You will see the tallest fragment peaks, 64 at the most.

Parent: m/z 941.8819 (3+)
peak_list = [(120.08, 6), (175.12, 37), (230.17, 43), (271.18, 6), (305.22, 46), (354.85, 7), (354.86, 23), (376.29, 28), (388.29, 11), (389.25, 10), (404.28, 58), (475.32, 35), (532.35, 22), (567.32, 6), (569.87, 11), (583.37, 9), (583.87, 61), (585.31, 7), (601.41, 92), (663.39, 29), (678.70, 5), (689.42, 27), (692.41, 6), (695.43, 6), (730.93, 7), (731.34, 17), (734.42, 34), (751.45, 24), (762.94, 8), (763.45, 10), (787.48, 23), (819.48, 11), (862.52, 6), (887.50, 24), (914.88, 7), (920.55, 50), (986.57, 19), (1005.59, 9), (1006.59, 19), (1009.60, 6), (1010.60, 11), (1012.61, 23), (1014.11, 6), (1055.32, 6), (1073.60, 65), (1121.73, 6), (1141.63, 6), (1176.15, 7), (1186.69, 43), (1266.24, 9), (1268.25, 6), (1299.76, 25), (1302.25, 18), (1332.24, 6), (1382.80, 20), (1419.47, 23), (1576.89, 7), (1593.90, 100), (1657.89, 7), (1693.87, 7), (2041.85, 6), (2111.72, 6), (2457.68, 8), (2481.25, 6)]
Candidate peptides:
1. [TMTpro]-VAGMAK[TMTpro]PNM[Oxidation]IISVNGDLVTIR, probability 99%
Modifications: a TMTpro tag on the N-terminus, a TMTpro tag on K6 and oxidation on M9; Formula: C111[13C]14H217N29[15N]4O35S2; Calculated monoisotopic mass: 2822.6007 Da; Precursor error: +8.2 ppm; Cleavages seen: 15 of 20; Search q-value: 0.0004; Protein match: Fatty acid-binding protein, adipocyte (Fabp4, P04117); Neutral mass: 2822.624 Da; Residues the ladder does not order: P7-N8, N14-D16, L17-V18, T19-I20
Fragment matches:
y1: 175.12
y3: 389.25
y5: 601.41
y8: 887.50
y9: 986.57
y10: 1073.60
y11: 1186.69
y12: 1299.76
y15: 1657.89
b1: 404.28
b2: 475.32
b3: 532.35
b4: 663.39
b5: 734.42
b6++: 583.87
b8++: 689.42
b9++: 762.94
b10++: 819.48
y2-NH3: 271.18
y13-CH4SO: 1382.80
y15-CH4SO: 1593.90
a1: 376.29
parent-CH4SO+++: 920.55
internal-PNM[Oxidation]II: 585.31
internal-GMAK[TMTpro]: 692.41
intact tag: 305.22

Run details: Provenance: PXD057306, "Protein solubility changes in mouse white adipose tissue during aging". The sample analysed here came from Mus musculus. Conditions of this sample: run type: fraction series; material: white adipose tissue; fraction: basic pH reverse phase fraction 12. The protease used was trypsin. Spectra from Q Exactive HF, fragmentation method HCD.